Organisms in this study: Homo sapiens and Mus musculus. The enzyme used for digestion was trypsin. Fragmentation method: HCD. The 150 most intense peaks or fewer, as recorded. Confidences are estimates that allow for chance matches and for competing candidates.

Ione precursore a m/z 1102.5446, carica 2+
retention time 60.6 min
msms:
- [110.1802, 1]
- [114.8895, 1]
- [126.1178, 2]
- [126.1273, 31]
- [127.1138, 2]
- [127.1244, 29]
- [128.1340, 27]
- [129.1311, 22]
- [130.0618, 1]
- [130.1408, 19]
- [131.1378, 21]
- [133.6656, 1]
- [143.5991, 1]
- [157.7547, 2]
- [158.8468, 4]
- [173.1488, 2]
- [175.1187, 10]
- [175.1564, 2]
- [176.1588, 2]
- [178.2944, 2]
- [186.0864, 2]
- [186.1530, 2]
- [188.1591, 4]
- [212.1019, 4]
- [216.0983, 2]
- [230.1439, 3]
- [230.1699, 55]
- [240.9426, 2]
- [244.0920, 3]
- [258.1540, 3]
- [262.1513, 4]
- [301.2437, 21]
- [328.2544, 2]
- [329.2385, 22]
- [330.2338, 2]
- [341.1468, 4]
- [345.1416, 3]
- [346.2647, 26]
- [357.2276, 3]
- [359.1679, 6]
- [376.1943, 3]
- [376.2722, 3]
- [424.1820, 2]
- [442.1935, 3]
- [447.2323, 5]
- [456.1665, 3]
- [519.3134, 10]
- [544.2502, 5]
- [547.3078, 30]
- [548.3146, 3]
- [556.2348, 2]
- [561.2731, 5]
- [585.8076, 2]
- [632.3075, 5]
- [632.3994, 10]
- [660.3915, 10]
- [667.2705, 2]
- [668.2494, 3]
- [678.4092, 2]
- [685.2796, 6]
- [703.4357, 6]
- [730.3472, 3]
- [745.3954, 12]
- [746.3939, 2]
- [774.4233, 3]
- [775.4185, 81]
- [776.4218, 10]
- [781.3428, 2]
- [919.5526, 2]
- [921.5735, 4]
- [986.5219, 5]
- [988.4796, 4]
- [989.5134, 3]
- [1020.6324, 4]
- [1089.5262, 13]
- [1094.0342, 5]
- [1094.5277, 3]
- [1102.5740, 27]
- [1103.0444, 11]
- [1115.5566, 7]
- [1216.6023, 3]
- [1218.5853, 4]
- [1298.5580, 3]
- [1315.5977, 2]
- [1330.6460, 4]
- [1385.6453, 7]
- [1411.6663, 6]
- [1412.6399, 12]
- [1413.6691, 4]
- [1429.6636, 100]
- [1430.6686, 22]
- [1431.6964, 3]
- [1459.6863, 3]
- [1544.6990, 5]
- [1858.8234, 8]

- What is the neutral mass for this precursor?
  2203.075 Da. Working: subtract the proton mass 1.00728 from the m/z, then multiply by 2.

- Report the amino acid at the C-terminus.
  Arginine, written R.

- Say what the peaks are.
  175.1187 is y1+, 262.1513 is y2+, 376.1943 is y3+, 447.2323 is y4+, 561.2731 is y5+, 632.3075 is y6+, 745.3954 is y7+, 988.4796 is y9+, 1089.5262 is y10+, 1429.6636 is y13+, 1544.6990 is y14+, 329.2385 is b1+, 547.3078 is b2+, 660.3915 is b3+, 775.4185 is b4+, 986.5219 is b6+, 1115.5566 is b7+, 1216.6023 is b8+, 1330.6460 is b9+, 1459.6863 is b10+, 359.1679 is y3-NH3+, 544.2502 is y5-NH3+, 1315.5977 is y12-NH3+, 1411.6663 is y13-H2O+, 1412.6399 is y13-NH3+, 1858.8234 is y16-NH3+, 301.2437 is a1+, 519.3134 is a2+, 632.3994 is a3+, 1431.6964 is a10+, 1094.0342 is p-NH3++, 186.0864 is internal AN, 212.1019 is internal PN, 216.0983 is internal TN, 244.0920 is internal NE, 341.1468 is internal PNE, 345.1416 is internal NET, 442.1935 is internal PNET, 556.2348 is internal PNETN, 685.2796 is internal PNETNE, 230.1699 is tag ion, 126.1178 is reporter, 126.1273 is reporter, 127.1244 is reporter, 128.1340 is reporter, 129.1311 is reporter, 130.1408 is reporter, 131.1378 is reporter, 548.3146 is b2+ M+1, 746.3939 is y7+ M+1, 776.4218 is b4+ M+1, 1094.5277 is p-NH3++ M+1, 1430.6686 is y13+ M+1

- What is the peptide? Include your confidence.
  (+229.16)-VW(+31.99)LDPNETNEIANANSR - highly likely, 90%